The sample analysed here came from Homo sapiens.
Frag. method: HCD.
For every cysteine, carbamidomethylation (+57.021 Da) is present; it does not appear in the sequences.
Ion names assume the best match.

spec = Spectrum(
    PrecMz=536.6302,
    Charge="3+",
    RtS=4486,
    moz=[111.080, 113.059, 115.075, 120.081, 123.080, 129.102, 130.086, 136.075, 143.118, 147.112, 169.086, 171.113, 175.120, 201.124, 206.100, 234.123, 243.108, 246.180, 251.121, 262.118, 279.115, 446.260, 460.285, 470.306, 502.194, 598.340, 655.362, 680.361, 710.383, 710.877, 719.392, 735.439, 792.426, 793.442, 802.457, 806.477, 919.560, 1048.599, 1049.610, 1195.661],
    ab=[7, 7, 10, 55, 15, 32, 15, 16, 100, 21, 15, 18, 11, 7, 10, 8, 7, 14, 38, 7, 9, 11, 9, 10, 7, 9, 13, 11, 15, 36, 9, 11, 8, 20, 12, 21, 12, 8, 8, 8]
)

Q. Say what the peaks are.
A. y1 147.112 | y2 246.180 | y6 735.439 | y7 806.477 | y8 919.560 | y8(2+) 460.285 | y9 1048.599 | y10 1195.661 | y10(2+) 598.340 | y11(2+) 655.362 | y12(2+) 719.392 | b2 171.113 | y1-H2O 129.102 | y1-NH3 130.086 | y12-H2O(2+) 710.383 | y12-NH3(2+) 710.877 | a2 143.118 | NF-CO internal 234.123 | QN internal 243.108 | NF internal 262.118 | immonium F 120.081 | y9 M+1 1049.610

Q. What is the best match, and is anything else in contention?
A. GLQNFEIAKDFVVK
Conf.: 99%

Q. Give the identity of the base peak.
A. Peak m/z 143.118 -> a2: the first 2 residues (GL), charge 1+, minus CO.

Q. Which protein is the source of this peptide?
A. Collagen alpha-1(VI) chain (COL6A1, P12109), residues 627 to 640.

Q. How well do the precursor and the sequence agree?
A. That is an error of -1.9 ppm, since the calculated m/z is 536.6312.